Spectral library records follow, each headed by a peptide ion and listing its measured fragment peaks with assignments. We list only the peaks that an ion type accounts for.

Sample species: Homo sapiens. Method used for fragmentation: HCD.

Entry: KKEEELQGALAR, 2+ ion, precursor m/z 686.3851
- 101.108 (121) [a1]
- 102.055 (23) [immonium E]
- 175.119 (316) [y1]
- 186.088 (26) [int QG]
- 240.135 (83) [int KE-H2O]
- 240.171 (140) [b2-NH3]
- 242.149 (26) [int LQ]
- 246.157 (136) [y2]
- 257.197 (358) [b2]
- 258.146 (26) [int KE]
- 359.239 (89) [y3]
- 368.229 (132) [b3-H2O]
- 386.239 (119) [b3]
- 430.274 (40) [y4]
- 487.298 (263) [y5]
- 497.275 (28) [b4-H2O]
- 515.286 (65) [b4]
- 598.336 (31) [y6-NH3]
- 613.823 (82) [y11-NH3++]
- 615.358 (296) [y6]
- 622.336 (767) [y11++]
- 626.316 (34) [b5-H2O]
- 644.327 (85) [b5]
- 677.379 (190) [p-H2O++]
- 677.873 (505) [p-NH3++]
- 728.442 (313) [y7]
- 757.406 (118) [b6]
- 857.488 (304) [y8]
- 885.465 (114) [b7]
- 986.527 (405) [y9]
- 1097.556 (89) [y10-H2O]
- 1115.567 (999) [y10]
- 1126.594 (27) [b10]
- 1243.659 (226) [y11]
ID confidence: firm

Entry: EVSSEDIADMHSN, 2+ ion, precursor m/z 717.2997
- 102.055 (233) [a1]
- 110.072 (111) [immonium H]
- 133.061 (37) [y1]
- 147.077 (83) [int SS-CO]
- 157.061 (56) [int SS-H2O]
- 159.077 (44) [int AD-CO]
- 169.097 (44) [int VS-H2O]
- 175.072 (92) [int SS]
- 185.128 (72) [int IA]
- 187.071 (37) [int AD]
- 187.108 (48) [int VS]
- 189.087 (38) [int SE-CO]
- 199.071 (122) [int SE-H2O]
- 201.123 (999) [a2]
- 211.108 (175) [b2-H2O]
- 217.082 (100) [int SE]
- 227.066 (36) [int ED-H2O]
- 229.118 (364) [b2]
- 245.077 (121) [int ED]
- 269.106 (38) [int MH]
- 286.105 (69) [int SSE-H2O]
- 298.139 (159) [b3-H2O]
- 304.112 (40) [int SSE]
- 316.153 (48) [b3]
- 332.109 (101) [int SED]
- 340.151 (34) [int EDI-H2O]
- 357.150 (208) [y3]
- 358.158 (97) [int EDI]
- 385.174 (45) [b4-H2O]
- 419.141 (143) [int SSED]
- 455.173 (54) [int ADMH]
- 488.193 (142) [y4]
- 514.213 (75) [b5-H2O]
- 532.227 (36) [b5]
- 603.217 (167) [y5]
- 629.240 (48) [b6-H2O]
- 674.255 (370) [y6]
- 787.340 (144) [y7]
- 885.348 (34) [y8-NH3]
- 902.367 (213) [y8]
- 1031.413 (79) [y9]
- 1118.446 (101) [y10]
- 1205.474 (259) [y11]
ID confidence: firm

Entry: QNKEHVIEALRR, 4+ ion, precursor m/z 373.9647
- 101.071 (37) [a1]
- 102.055 (29) [immonium E]
- 110.072 (115) [immonium H]
- 112.087 (29) [immonium R-NH3]
- 175.119 (153) [y1]
- 185.165 (60) [int VI-CO]
- 209.140 (16) [int HV-CO]
- 213.160 (22) [int VI]
- 215.139 (21) [int IE-CO]
- 225.099 (22) [b2-H2O]
- 226.083 (16) [b2-NH3]
- 237.136 (13) [int HV]
- 243.132 (16) [int IE]
- 249.098 (16) [int EH-H2O]
- 258.174 (117) [y4++]
- 267.109 (22) [int EH]
- 310.151 (82) [b5-H2O++]
- 310.643 (93) [b5-NH3++]
- 313.689 (15) [y5-H2O++]
- 314.197 (16) [y2-NH3]
- 322.695 (92) [y5++]
- 331.870 (73) [y8+++]
- 359.685 (37) [b6-H2O++]
- 369.461 (526) [p-H2O++++]
- 369.709 (999) [p-NH3++++]
- 369.959 (615) [p-NH3++++ M+1]
- 379.237 (442) [y6++]
- 417.581 (29) [y10+++]
- 427.275 (15) [y3-NH3]
- 428.772 (344) [y7++]
- 455.596 (24) [y11+++]
- 483.220 (22) [b4-NH3]
- 497.301 (88) [y8++]
- 498.312 (30) [y4-NH3]
- 561.821 (48) [y9++]
- 620.279 (95) [b5-NH3]
- 627.360 (36) [y5-NH3]
- 644.382 (17) [y5]
- 719.347 (14) [b6-NH3]
ID confidence: firm